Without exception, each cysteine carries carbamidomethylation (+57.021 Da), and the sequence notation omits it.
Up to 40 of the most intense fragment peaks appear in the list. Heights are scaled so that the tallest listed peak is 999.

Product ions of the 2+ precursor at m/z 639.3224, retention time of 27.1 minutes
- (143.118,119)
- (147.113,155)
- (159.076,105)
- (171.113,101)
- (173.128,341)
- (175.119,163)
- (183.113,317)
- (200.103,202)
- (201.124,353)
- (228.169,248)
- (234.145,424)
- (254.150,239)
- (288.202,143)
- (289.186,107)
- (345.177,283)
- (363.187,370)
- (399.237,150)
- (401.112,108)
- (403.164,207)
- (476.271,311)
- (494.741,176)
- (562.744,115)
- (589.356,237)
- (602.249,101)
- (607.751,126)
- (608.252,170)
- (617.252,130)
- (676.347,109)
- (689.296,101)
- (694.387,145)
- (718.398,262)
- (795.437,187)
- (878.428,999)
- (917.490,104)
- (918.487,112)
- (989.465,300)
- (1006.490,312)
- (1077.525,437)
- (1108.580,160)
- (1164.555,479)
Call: LSAQCELIESK (confidence 99%)
Monoisotopic mass: 1276.6333 Da | Precursor mass error: -2.4 ppm | Explained intensity: 72% | Bonds covered: 10 of 10 | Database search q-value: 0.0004 | Observed mass: 1276.630 Da
Peaks accounted for: y1 (147.113); SA internal (159.076); a2 (173.128); b2-H2O (183.113); AQ internal (200.103); b2 (201.124); y2 (234.145); b3-H2O (254.150); y3-H2O (345.177); y3 (363.187); CEL internal (403.164); y4 (476.271); y8-H2O 2+ (494.741); y5 (589.356); b6 (689.296); y6 (718.398); y7 (878.428); y8-NH3 (989.465); y8 (1006.490); y9 (1077.525); y10 (1164.555)

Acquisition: The sample derives from Equus caballus. Sample details: material: spermatozoa (semen pellet). Enzymatic digestion was performed using trypsin. Instrument used: Q Exactive HF. Fragmentation used: HCD.